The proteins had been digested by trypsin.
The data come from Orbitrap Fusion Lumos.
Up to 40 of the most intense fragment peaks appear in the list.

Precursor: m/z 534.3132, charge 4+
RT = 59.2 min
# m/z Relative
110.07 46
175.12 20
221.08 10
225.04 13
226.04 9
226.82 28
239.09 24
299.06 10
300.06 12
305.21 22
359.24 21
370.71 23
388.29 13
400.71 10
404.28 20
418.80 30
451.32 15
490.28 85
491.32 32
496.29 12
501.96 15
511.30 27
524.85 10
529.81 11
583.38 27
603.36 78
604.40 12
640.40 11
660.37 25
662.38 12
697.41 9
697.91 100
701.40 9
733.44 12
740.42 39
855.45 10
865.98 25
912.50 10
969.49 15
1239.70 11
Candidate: [TMTpro]-VSLEK[TMTpro]NDHLMLAR
How sure: 0.99
Could also be: none found
Modifications: a TMTpro tag on the N-terminus and a TMTpro tag on K5
Monoisotopic mass: 2133.2225 Da
Error: +0.5 ppm
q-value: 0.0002
Order taken from the database: L11-A12
Marked peaks:
* 110.07 = immonium H
* 175.12 = y1
* 305.21 = tag ion
* 359.24 = y3
* 370.71 = y6^2+
* 404.28 = b1
* 490.28 = y4
* 491.32 = b2
* 511.30 = b8^3+
* 529.81 = precursor-H2O^4+
* 583.38 = b5^2+
* 603.36 = y5
* 604.40 = b3
* 640.40 = b6^2+
* 662.38 = int K[TMTpro]ND
* 697.91 = b7^2+
* 701.40 = y9^2+
* 733.44 = b4
* 740.42 = y6
* 855.45 = y7
* 865.98 = y12^2+
* 969.49 = y8